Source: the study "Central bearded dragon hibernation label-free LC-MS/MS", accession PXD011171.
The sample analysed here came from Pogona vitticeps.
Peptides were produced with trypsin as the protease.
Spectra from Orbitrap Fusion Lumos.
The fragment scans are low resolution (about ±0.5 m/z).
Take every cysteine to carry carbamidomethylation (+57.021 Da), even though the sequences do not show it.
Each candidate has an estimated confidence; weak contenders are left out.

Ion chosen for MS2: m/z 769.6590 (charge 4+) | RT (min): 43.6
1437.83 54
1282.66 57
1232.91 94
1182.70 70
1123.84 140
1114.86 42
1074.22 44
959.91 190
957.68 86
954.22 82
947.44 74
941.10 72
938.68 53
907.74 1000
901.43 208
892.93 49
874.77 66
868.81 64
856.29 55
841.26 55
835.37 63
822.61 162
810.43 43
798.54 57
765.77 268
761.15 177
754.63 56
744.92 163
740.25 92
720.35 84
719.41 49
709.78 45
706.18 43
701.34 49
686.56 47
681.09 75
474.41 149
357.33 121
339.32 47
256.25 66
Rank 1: TPGTPGTPSYSRTPHTPGTPKSAILVPTEK
Certainty: 0.99
PTMs: none | Formula: C136H219N37O44 | Precursor error: +1.0 ppm | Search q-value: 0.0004 | Protein: Microtubule-associated protein (MAP2, A0A6J0SJ26) | Protein positions: 1737-1766 | Organism: Pogona vitticeps | Order not fixed by the main ion series: T1-P2, P5-T7, P8-T16, P17-T19, P20-K21, S22-I24, L25-V26, P27-K30
Peaks accounted for:
256.25  b3
339.32  b4-H2O
357.33  b4
474.41  y4
686.56  y6
901.43  y26-H2O^3
938.68  b19-H2O^2
941.10  y27^3
947.44  b19^2
957.68  y9
959.91  y28^3
1182.70  y11
1232.91  y23^2
1437.83  y14